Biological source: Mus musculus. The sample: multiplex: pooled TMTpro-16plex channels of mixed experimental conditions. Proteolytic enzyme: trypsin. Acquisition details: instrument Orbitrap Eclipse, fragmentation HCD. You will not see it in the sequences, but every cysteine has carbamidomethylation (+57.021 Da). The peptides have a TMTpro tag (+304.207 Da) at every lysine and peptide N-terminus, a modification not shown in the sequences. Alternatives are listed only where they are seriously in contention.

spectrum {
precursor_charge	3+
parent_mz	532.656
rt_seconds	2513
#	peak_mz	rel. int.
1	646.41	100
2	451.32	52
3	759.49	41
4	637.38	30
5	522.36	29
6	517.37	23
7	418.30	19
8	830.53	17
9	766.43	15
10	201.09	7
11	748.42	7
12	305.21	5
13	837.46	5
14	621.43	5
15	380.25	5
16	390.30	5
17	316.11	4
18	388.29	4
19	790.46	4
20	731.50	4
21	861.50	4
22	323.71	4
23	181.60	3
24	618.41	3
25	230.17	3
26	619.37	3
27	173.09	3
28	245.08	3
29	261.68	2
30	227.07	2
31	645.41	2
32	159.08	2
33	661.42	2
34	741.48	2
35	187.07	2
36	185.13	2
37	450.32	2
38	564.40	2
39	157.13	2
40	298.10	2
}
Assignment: IVELAEDAK
Confidence: firm, 99%
Could also be: none
Mods: only the fixed ones
Calculated mass: 1594.9427 Da
Share of listed intensity explained: 91%
Cleavages seen: 8 of 8
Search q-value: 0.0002
Neutral mass: 1594.946 Da
Peptide ends: one end was not made by the enzyme
Order not fixed by the main ion series: none
Annotated peaks: 646.41 [b3] | 451.32 [y1] | 759.49 [b4] | 637.38 [y3] | 522.36 [y2] | 517.37 [b2] | 418.30 [b1] | 830.53 [b5] | 766.43 [y4] | 201.09 [int(AE)] | 748.42 [y4-H2O] | 305.21 [cleaved tag] | 837.46 [y5] | 390.30 [a1] | 316.11 [int(AED)] | 731.50 [a4] | 618.41 [a3] | 619.37 [y3-H2O] | 173.09 [int(AE-CO)] | 245.08 [int(ED)] | 261.68 [y2^2] | 227.07 [int(ED-H2O)] | 159.08 [int(DA-CO)] | 741.48 [b4-H2O] | 187.07 [int(DA)] | 185.13 [int(LA)] | 157.13 [int(LA-CO)] | 298.10 [int(AED-H2O)]